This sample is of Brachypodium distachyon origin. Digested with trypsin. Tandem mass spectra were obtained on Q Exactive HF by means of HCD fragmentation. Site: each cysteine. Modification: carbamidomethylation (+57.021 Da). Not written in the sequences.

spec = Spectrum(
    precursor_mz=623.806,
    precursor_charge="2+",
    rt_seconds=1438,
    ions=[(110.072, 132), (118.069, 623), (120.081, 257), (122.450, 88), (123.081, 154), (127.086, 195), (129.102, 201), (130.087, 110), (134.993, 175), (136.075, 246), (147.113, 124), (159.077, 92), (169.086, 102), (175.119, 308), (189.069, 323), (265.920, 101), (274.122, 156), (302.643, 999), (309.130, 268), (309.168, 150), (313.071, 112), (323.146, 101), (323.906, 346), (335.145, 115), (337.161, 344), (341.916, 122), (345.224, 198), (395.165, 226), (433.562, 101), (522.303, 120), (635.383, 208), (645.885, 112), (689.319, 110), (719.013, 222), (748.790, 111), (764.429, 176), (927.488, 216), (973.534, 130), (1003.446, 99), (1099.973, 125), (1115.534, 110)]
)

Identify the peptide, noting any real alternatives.
1) MGMYEIYIAR - very strong, 99%

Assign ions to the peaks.
175.119: y1 | 522.303: y4 | 635.383: y5 | 764.429: y6 | 927.488: y7 | 189.069: b2 | 136.075: immonium Y

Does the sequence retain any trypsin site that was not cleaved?
Count: 0.

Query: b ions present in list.
b2.

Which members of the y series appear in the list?
y1, y4, y5, y6 and y7.

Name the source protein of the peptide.
Pre-mRNA-splicing factor SYF1 (LOC100840289, I1GRS4), residues 680 to 689.